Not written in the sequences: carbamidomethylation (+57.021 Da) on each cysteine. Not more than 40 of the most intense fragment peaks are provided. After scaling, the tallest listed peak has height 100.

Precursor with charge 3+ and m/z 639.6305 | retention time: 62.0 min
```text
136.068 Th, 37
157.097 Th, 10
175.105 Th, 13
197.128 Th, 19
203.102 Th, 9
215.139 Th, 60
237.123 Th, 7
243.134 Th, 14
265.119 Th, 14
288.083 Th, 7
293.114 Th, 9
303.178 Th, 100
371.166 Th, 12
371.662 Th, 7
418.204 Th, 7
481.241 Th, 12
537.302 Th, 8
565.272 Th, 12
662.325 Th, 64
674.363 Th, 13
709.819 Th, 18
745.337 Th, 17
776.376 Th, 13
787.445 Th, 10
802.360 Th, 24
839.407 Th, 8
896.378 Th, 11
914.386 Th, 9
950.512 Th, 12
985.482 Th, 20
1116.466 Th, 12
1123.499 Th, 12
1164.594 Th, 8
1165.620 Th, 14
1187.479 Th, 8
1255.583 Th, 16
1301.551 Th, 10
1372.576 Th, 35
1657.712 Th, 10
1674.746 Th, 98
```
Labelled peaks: 215.139 [a2] | 237.123 [internal YT-CO] | 243.134 [b2] | 265.119 [internal YT] | 303.178 [y2] | 418.204 [y3] | 481.241 [b5-H2O] | 565.272 [y4] | 709.819 [y11++] | 745.337 [y12++] | 802.360 [y13++] | 896.378 [b8-H2O] | 914.386 [b8] | 985.482 [y8-H2O] | 1123.499 [b10-H2O] | 1657.712 [y14-NH3] | 1674.746 [y14]
Candidates:
#1 EIANAYTELNNPFDQR plus a sodium ion in place of a proton (+21.982 Da), site not determined	probable
Source protein: lysine--tRNA ligase (SMACR_01083, A0A8S8ZWU0)
Position in protein: 510-525
Taxon: Sordaria macrospora

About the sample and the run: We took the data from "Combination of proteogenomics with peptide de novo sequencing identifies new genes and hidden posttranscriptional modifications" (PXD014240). Taxon: Sordaria macrospora. Experimental condition: strain: R19027 (wild type); genotype: wild type; genome: PRJNA391581; material: mycelium; time: 7 days; medium: BMM liquid medium; method: trypsin digestion, pH 8. Digested with trypsin.